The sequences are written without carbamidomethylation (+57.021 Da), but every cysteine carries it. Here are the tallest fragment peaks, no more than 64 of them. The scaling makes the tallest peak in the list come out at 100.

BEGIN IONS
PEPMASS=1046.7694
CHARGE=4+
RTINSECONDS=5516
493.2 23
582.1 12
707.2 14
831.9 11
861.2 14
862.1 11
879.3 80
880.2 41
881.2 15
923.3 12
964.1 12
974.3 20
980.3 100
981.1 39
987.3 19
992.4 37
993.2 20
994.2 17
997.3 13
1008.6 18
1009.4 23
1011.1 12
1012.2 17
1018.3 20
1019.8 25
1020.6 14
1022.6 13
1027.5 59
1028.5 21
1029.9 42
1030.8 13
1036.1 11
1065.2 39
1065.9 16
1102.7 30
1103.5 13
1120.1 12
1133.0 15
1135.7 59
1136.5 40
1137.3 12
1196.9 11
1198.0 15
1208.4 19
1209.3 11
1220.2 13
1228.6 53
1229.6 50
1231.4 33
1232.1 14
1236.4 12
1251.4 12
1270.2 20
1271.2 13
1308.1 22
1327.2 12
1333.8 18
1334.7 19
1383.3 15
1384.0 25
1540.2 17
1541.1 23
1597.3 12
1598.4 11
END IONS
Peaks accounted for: 879.3 is y9, 1027.5 is b19-H2O 2+, 1135.7 is b21 2+, 1228.6 is b22 2+, 880.2 is y9 iso1, 992.4 is y10, 493.2 is y5, 993.2 is y10 iso1, 974.3 is y10-H2O, 1333.8 is b24 2+ or y26 2+, 1540.2 is b28 2+, 1383.3 is b25 2+, 707.2 is y7
Match: FSNYEAWLGDPTHIGPSAQVVWPIVGQEILN[+0.9840]GDVGGGFR, 0.85
Modified residues: deamidation on N31; Molecular formula: C192H279N49O57; Error: +1.1 ppm; Explained intensity: 31%; Bonds covered: 8 of 38; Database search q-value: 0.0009; Observed mass: 4183.048 Da; Stretches of unproven order: F1-V21, P23-V25, G26-E28, N31-G32, D33-V34, G35-R39

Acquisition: The protein sample was treated with trypsin for digestion. Fragmentation by CID. Low-resolution MS/MS; allow 0.5 m/z on fragment masses.